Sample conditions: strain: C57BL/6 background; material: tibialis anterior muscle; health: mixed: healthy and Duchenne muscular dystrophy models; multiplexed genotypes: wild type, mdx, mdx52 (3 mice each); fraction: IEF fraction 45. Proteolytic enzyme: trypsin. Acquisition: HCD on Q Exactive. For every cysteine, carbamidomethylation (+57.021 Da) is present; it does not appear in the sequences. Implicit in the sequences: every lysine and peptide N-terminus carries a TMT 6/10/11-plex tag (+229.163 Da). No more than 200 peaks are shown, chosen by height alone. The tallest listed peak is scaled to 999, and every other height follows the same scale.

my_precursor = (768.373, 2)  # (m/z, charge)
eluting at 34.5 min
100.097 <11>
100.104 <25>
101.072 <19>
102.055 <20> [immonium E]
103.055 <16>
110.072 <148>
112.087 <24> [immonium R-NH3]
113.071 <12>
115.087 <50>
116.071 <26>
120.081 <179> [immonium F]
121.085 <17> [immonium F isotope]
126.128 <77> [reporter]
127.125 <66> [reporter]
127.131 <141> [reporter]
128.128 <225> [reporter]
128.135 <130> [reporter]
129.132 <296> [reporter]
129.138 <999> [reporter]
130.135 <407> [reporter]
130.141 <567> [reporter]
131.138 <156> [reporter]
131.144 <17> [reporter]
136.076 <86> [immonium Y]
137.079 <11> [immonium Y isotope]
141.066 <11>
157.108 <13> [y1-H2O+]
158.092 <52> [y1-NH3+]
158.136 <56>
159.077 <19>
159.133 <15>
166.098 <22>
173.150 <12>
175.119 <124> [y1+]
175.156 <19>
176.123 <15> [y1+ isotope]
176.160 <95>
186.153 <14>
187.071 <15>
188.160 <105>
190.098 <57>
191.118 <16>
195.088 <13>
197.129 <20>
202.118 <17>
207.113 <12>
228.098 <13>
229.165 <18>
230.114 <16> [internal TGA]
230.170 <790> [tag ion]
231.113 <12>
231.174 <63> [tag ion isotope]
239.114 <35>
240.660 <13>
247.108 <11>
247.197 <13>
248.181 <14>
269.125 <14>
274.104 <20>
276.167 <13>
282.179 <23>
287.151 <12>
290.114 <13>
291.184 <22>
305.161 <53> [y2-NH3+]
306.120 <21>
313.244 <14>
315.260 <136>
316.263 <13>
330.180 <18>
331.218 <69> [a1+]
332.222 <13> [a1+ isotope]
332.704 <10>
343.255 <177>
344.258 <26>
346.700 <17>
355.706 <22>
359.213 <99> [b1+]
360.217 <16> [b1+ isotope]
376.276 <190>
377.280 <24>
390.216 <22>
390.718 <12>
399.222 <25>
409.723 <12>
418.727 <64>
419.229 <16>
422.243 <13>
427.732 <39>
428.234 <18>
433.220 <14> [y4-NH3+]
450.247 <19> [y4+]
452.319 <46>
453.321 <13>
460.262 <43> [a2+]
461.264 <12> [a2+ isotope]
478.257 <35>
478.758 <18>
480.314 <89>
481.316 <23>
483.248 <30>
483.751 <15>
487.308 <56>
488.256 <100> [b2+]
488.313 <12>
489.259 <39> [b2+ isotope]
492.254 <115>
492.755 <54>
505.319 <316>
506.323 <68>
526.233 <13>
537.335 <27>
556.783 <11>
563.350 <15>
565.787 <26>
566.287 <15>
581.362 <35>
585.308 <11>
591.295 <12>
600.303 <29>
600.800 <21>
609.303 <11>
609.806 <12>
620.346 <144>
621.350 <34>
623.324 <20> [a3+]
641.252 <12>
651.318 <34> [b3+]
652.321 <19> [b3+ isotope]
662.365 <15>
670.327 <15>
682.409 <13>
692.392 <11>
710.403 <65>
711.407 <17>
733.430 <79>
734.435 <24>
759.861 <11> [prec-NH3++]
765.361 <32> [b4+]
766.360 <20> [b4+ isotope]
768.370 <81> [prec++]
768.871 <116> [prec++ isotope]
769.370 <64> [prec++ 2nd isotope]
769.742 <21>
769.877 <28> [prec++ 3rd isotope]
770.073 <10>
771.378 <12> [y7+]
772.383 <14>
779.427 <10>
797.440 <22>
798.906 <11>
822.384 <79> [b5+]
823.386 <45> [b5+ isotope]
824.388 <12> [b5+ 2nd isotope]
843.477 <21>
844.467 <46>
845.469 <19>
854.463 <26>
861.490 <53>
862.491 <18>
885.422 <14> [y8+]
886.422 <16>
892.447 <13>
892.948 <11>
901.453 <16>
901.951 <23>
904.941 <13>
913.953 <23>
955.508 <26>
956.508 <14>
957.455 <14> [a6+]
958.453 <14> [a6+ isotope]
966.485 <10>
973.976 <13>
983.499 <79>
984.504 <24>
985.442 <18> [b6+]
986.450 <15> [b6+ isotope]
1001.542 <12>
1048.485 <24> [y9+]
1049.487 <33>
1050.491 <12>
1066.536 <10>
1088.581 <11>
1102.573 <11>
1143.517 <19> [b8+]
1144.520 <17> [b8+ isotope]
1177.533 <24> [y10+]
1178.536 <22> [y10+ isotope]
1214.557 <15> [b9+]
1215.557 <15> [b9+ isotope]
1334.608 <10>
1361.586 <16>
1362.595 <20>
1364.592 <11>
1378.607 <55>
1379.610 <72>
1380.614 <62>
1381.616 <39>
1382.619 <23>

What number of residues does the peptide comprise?
The peptide has 11 residues.

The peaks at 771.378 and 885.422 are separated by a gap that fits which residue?
Observed difference: 114.044. Matching residue: asparagine (N). Residue mass: 114.043.

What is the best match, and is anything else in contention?
EEYNGYTGAFR, probability 99%

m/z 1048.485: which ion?
m/z 1048.485 represents y9+, namely the last 9 residues (YNGYTGAFR), charge 1+.

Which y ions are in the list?
y1, y4, y7, y8, y9 and y10.